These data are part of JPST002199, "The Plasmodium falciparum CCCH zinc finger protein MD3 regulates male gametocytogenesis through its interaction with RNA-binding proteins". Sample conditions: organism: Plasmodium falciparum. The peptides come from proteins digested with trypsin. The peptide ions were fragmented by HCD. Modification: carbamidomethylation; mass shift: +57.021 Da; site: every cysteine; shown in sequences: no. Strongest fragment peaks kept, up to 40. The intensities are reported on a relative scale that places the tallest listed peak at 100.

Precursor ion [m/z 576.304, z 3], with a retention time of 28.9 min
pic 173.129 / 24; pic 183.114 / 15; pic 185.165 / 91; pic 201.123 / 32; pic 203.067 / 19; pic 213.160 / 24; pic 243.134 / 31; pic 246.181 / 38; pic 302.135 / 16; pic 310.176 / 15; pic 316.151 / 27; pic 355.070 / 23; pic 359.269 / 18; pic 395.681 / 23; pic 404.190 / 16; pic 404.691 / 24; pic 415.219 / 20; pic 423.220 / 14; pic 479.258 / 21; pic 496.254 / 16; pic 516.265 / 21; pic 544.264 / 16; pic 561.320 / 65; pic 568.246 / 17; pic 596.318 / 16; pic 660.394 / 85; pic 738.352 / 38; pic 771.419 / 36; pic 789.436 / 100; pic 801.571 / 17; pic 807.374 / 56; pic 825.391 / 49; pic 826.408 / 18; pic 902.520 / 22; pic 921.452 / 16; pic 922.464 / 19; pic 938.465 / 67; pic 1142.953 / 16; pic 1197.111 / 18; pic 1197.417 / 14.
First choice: GLTHSANGSLEVSDIVK
Conf.: very high
Mods: none
Formula: C73H123N21O27
Monoisotopic mass: 1725.8897 Da
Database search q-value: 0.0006
Observed mass: 1725.890 Da
Order taken from the database: G1-S5, A6-G8, S13-D14, V16-K17
Fragment ions: 173.13 (internal SL-CO) | 183.11 (internal SL-H2O) | 185.17 (internal IV-CO) | 201.12 (internal SL) | 203.07 (internal SD) | 213.16 (internal IV) | 243.13 (internal LE) | 246.18 (y2) | 302.14 (internal VSD) | 316.15 (internal EVS) | 359.27 (y3) | 404.19 (b9-H2O(2+)) | 404.69 (b9-NH3(2+)) | 415.22 (internal VSDI) | 496.25 (b5) | 561.32 (y5) | 660.39 (y6) | 738.35 (b8) | 771.42 (y7-H2O) | 789.44 (y7) | 807.37 (b9-H2O) | 825.39 (b9) | 902.52 (y8) | 921.45 (b10-NH3) | 938.47 (b10)